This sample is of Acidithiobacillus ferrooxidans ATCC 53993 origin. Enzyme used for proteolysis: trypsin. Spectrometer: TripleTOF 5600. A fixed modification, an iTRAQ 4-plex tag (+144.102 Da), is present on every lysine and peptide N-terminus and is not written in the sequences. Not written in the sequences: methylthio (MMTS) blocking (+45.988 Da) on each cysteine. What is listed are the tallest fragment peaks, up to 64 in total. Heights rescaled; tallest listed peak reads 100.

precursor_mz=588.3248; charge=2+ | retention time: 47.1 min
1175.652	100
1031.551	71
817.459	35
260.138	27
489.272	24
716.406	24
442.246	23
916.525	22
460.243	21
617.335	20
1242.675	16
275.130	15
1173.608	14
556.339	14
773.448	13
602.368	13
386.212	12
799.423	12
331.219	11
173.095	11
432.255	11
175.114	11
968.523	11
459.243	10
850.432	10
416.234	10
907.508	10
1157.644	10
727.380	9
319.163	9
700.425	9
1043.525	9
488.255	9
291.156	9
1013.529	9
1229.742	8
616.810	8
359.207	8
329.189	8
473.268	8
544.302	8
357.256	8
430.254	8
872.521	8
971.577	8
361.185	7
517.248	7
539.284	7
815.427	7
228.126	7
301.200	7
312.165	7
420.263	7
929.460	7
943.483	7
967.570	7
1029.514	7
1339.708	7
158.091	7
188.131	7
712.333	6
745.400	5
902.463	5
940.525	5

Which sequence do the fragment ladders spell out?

The precursor's neutral mass is 1174.635 Da, given m/z 588.3248 and charge 2+.

y ions, from the C-terminus, starting at water plus a proton (19.018):
y ion 432.255: +413.237 = unidentified residues
y ion 489.272: +57.017 = G
y ion 617.335: +128.063 = Q
y ion 716.406: +99.071 = V
y ion 817.459: +101.053 = T
y ion 916.525: +99.066 = V
Remainder from the last y ion to MH+: 259.12 = D with the terminal +144.10

b series (read from the N-terminus; start 1.007, a proton):
b1 260.138: +259.131 = D with the terminal +144.10
b2 359.207: +99.069 = V

From these steps alone: DVTVQG[413.237 Da].

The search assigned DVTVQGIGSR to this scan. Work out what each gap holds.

IGSR weighs 413.239, for the gap of 413.237.
Peptide mass: 1174.643 Da (calculated).

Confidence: 99%
Peak annotations: 432.255 = y4 | 489.272 = y5 | 617.335 = y6 | 716.406 = y7 | 817.459 = y8 | 916.525 = y9 | 260.138 = b1 | 359.207 = b2 | 158.091 = y1-NH3 | 442.246 = b3-H2O | 727.380 = b6-NH3 | 1175.652 = parent